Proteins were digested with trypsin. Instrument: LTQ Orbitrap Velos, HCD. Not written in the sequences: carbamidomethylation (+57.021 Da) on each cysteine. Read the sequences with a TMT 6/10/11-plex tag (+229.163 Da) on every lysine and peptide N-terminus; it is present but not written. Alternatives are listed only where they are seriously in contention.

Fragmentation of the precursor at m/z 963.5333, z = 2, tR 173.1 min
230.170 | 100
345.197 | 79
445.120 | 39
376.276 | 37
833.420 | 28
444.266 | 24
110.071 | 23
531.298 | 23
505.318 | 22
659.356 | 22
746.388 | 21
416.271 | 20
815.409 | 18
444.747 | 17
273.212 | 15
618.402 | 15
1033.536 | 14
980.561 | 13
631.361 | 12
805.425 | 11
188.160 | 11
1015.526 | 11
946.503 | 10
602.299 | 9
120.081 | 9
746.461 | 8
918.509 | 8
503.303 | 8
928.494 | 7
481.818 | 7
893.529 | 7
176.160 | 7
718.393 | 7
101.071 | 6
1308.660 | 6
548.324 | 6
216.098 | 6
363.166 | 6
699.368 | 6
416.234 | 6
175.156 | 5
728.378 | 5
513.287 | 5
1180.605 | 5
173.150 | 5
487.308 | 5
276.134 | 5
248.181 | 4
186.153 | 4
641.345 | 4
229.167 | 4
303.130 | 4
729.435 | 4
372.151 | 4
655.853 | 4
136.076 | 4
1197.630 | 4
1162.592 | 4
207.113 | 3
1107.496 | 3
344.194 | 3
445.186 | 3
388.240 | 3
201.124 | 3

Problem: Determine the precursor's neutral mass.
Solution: 1925.052 Da, the result of (m/z minus 1.00728) times 2.

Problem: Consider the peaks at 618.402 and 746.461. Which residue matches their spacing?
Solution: The spacing comes out at 128.059. That corresponds to glutamine (Q), residue mass 128.059.

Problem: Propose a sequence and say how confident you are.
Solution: DVSQSSISFQIEK
Match confidence: confident, 99%

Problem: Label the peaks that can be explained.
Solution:
immonium Q	101.071
immonium F	120.081
int. SI	201.124
int. SQ	216.098
cleaved tag	230.170
int. FQ	276.134
int. SQS	303.130
b1	345.197
int. SFQ	363.166
y1	376.276
a2	416.271
b2	444.266
y2-H2O	487.308
a3	503.303
y2	505.318
b3-H2O	513.287
b3	531.298
y3	618.402
a4	631.361
b4-H2O	641.345
b4	659.356
a5	718.393
b5-H2O	728.378
y4-NH3	729.435
b5	746.388
y4	746.461
a6	805.425
b6-H2O	815.409
b6	833.420
y5	893.529
a7	918.509
b7-H2O	928.494
b7	946.503
y6	980.561
b8-H2O	1015.526
b8	1033.536
b9-H2O	1162.592
b9	1180.605
b10	1308.660